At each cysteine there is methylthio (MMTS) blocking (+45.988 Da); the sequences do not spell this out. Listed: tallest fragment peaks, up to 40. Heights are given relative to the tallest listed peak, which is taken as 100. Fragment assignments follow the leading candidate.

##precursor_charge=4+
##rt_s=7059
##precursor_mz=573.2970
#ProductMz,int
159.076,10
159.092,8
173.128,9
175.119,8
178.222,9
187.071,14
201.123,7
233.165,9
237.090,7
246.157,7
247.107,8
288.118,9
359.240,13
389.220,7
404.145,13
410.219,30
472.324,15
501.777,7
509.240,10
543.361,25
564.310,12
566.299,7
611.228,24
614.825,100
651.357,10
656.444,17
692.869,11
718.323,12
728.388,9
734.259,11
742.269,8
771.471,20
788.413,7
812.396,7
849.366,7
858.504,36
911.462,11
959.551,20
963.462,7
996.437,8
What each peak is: y(1) 175.119, y(5) 651.357, y(6) 788.413, y(8)^2 501.777, y(9)^2 566.299, y(10)^2 614.825, y(10)^3 410.219, y(12)^2 692.869, y(13)^2 728.388, b(3) 389.220, b(9) 963.462, a(2) 233.165
ID: FLQMVSEAGVPELTHHEIPR
Reliability: very strong
Theoretical neutral mass: 2289.1576 Da
Cleavages seen: 10 of 19
Neutral mass: 2289.159 Da
Probable second peptide in the scan: DATSDLAIIAR, 2+, precursor 573.31. Ions: b(2) 187.071, y(2) 246.157, b(3) 288.118, y(3) 359.240, y(4) 472.324, y(5) 543.361, y(6) 656.444, y(7) 771.471, y(8) 858.504, y(9) 959.551

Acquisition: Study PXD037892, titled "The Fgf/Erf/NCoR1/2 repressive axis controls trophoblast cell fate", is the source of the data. The sample material stems from Mus musculus. The study asks how Fgf/Erk signalling inhibition in mouse trophoblast stem cells turns the repressor Erf into a partner of the NCoR1/2 co-repressor complex to drive differentiation. Flag-tagged Erf or Tbl1x was pulled down from nuclear extracts of PD0325901-treated cells and interactors were identified by mass spectrometry. These two runs are Tbl1x-3xFlag pull-downs after PD treatment. Sample details: strain: TSGFP trophoblast stem cell line; material: trophoblast stem cells; genotype: Tbl1x-3xFlag overexpression; treatment: PD0325901; dose: 3 µM; extract: anti-FLAG co-immunoprecipitation of nuclear extract, on-bead digest; method: Orbitrap Fusion Lumos. The proteins were cleaved with trypsin. Fragmentation = HCD.